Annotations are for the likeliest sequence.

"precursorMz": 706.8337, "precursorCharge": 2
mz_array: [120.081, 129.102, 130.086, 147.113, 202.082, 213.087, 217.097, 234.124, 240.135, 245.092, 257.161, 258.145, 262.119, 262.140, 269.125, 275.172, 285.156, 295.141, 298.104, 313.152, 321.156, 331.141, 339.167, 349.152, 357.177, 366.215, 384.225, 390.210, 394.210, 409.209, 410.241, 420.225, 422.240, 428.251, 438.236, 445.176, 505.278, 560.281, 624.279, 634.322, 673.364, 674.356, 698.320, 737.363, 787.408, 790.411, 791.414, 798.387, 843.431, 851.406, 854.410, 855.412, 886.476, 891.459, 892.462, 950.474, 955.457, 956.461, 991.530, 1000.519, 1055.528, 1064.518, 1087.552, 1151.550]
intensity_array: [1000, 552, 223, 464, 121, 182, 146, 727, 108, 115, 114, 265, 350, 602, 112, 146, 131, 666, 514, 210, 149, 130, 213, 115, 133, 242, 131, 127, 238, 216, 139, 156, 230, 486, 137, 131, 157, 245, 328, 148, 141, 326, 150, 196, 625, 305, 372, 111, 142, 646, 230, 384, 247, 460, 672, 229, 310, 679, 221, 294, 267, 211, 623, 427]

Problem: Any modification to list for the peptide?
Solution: Yes. Mods: oxidation on M9.

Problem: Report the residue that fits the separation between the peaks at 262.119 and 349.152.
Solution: The gap comes to 87.033. The residue that fits is serine (S), residue mass 87.032.

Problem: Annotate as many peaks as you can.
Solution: y4 390.210; y6 +SM[+15.9949] 624.279; y7 +L 737.363; y8 +N 851.406; y9 +V 950.474; y10 +N 1064.518; y11 +S 1151.550; b2 +NF 262.119; b3 +S 349.152; y6-CH4SO 560.281; y7-CH4SO 673.364; y8-CH4SO 787.408; y9-CH4SO 886.476; y10-CH4SO 1000.519; y11-CH4SO 1087.552; b2-NH3 245.092; b3-H2O 331.141; a2 234.124; a3 321.156; prec-NH3^2 698.320; imm. F 120.081

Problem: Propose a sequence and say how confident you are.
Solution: NFSNVNLSM[+15.9949]GTGR - 99%

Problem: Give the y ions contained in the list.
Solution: y4, y6, y7, y8, y9, y10 and y11.

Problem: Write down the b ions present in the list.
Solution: b2 and b3.

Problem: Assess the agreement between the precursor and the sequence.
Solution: Calculation gives m/z 706.8330, hence an error of +1.0 ppm.